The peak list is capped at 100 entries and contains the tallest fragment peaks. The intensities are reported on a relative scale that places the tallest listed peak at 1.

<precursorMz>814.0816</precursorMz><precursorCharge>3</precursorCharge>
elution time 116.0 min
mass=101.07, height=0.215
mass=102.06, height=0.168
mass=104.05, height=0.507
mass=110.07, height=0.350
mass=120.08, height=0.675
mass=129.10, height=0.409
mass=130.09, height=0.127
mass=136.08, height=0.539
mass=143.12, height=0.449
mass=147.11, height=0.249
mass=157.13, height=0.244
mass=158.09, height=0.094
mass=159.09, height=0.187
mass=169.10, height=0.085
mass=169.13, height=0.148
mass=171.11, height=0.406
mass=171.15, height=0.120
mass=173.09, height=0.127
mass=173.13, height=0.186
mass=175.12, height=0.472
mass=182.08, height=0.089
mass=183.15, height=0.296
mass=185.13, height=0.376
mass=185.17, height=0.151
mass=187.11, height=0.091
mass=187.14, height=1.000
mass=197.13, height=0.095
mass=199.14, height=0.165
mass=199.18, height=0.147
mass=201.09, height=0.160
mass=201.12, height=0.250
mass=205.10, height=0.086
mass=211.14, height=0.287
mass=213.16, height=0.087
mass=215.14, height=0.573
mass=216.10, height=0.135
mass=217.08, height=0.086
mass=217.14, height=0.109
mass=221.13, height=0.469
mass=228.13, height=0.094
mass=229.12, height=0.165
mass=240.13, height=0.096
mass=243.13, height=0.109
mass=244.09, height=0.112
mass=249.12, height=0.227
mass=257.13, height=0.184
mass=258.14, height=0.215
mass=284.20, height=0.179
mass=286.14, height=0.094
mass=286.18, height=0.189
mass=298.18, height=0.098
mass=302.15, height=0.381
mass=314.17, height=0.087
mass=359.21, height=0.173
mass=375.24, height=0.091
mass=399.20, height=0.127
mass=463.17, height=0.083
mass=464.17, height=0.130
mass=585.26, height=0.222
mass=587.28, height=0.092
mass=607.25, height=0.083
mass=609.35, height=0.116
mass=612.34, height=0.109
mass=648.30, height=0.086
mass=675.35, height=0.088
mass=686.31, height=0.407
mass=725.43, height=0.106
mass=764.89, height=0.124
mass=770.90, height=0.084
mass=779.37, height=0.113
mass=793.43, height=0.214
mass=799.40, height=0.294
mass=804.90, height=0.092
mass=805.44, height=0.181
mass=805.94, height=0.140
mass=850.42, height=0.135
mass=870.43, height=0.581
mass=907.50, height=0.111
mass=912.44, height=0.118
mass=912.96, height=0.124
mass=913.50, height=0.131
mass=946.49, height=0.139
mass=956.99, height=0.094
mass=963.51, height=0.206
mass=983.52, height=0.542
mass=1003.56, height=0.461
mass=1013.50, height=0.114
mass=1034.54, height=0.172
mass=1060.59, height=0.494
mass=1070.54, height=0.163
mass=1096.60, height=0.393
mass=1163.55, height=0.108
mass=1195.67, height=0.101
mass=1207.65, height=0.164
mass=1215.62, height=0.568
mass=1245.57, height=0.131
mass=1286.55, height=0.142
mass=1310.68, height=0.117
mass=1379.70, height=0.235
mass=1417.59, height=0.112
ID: TLAENSGLDTQDVIIALTGEHDK
Chance of being right: 99%
PTMs: none | Formula: C103H170N28O40 | Calculated mass: 2439.2129 Da | Precursor error: +4.1 ppm | Share of listed intensity explained: 33% | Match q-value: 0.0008 | Observed mass: 2439.223 Da | Residues the ladder does not order: T1-L2, N5-S6, G7-Q11, G19-E20, H21-D22
Matched peaks: a2 187.14, y8 870.43, b2 215.14, y9 983.52, y1-H2O 129.10, y6 686.31, y10 1096.60, Imm-H 110.07, y7 799.40, y1 147.11, y5 585.26, internal-SGL 258.14, Imm-Q 101.07, b3 286.18, Imm-E 102.06, b12 1245.57, y3 399.20, y1-NH3 130.09, y17 2+ 912.96, y12 1310.68, y19 2+ 1013.50, y11 1195.67, internal-SGL-H2O 240.13, b2-H2O 197.13, internal-GLD 286.14, internal-LAE 314.17

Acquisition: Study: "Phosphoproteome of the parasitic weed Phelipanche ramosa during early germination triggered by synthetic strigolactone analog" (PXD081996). The study examines protein phosphorylation changes in conditioned seeds of the root parasitic weed branched broomrape during early germination induced by the synthetic strigolactone analog rac-GR24. Conditioned seeds were treated with GR24 or water for 30 min and 6 h, and peptides before and after phosphopeptide enrichment were profiled. Only one run is deposited here. Phenol protein extraction with phosphatase inhibitors, SP3 trypsin digestion, TiO2 phosphopeptide enrichment; nanoLC (PepMap Neo C18, 120 min gradient) on Orbitrap Exploris 240, data-dependent HCD, label-free. Conditions of this sample: organism: Phelipanche ramosa; material: seeds. Proteins were subjected to digestion with trypsin. Fragment spectra were generated by HCD and measured on Orbitrap Exploris 240.